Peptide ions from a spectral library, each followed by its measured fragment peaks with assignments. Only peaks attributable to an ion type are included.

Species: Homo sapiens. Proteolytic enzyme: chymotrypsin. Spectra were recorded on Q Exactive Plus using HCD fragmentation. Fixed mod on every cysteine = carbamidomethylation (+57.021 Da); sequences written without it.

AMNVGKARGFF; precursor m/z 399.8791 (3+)
[104.053,233] imm M;[120.081,384] imm F;[166.086,206] y1;[175.090,619] a2;[177.102,19] int. GF-CO;[186.124,781] int. GK;[203.085,110] b2;[205.098,18] int. GF;[214.119,174] int. NV;[218.096,14] int. MN-CO;
[246.091,347] int. MN;[271.141,23] int. NVG;[313.155,14] y2;[317.127,34] b3;[345.159,35] int. MNV;[354.695,23] y6-NH3++;[363.207,43] y6++;[391.719,215] y7++;[413.262,24] int. GKAR;[441.253,186] y8++;
[489.762,134] y9-NH3++;[498.275,350] y9++;[526.276,59] y4;[555.280,43] y10-NH3++;[555.785,47] y10-NH3++ iso1;[563.795,230] y10++;[597.315,365] y5;[725.409,122] y6;[765.407,37] y7-NH3;[782.430,1000] y7;
[881.497,129] y8;[978.509,18] y9-NH3;[995.545,41] y9
Confidence: 0.99

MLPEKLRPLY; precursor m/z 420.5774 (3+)
[102.055,22] imm E;[104.053,371] imm M;[136.076,198] imm Y;[182.081,167] y1;[183.150,73] int. LP-CO;[199.108,317] int. PE-CO;[211.144,68] int. LP;[217.137,1000] a2;[227.102,224] int. PE;[245.132,106] b2;
[270.193,16] int. LR;[339.202,26] y8+++;[355.198,35] int. PEK;[386.740,34] y6-NH3++;[392.217,47] y3;[395.257,70] y6++;[398.288,30] int. KLR;[450.767,37] y7-H2O++;[459.773,56] y7++;[468.282,45] int. LPEK;
[480.327,17] int. LRPL;[499.293,20] y8-H2O++;[508.301,856] y8++;[527.328,16] int. EKLR;[530.311,16] y4-H2O;[548.318,135] y4;[555.843,19] y9-H2O++;[564.842,104] y9++;[624.383,66] int. PEKLR;[661.405,285] y5;
[789.498,464] y6;[900.521,34] y7-H2O;[901.509,16] y7-NH3;[918.540,346] y7;[1015.586,34] y8
Confidence: 0.99

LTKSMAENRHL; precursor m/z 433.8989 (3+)
[102.055,246] imm E;[104.053,157] imm M;[110.071,1000] imm H;[112.087,88] imm R-NH3;[132.102,261] y1;[187.144,517] a2;[215.139,197] b2;[269.161,105] y2;[270.157,214] y4++;[362.521,103] y9+++;
[370.195,102] y6++;[396.205,120] y10+++;[435.713,109] y7++;[479.232,546] y8++;[521.296,100] y4-H2O;[534.761,97] y9-NH3++;[539.305,385] y4;[543.280,663] y9++;[584.798,233] b10++;[593.801,673] y10++;
[668.346,293] y5;[739.382,514] y6;[870.430,268] y7;[957.457,961] y8
Confidence: 0.99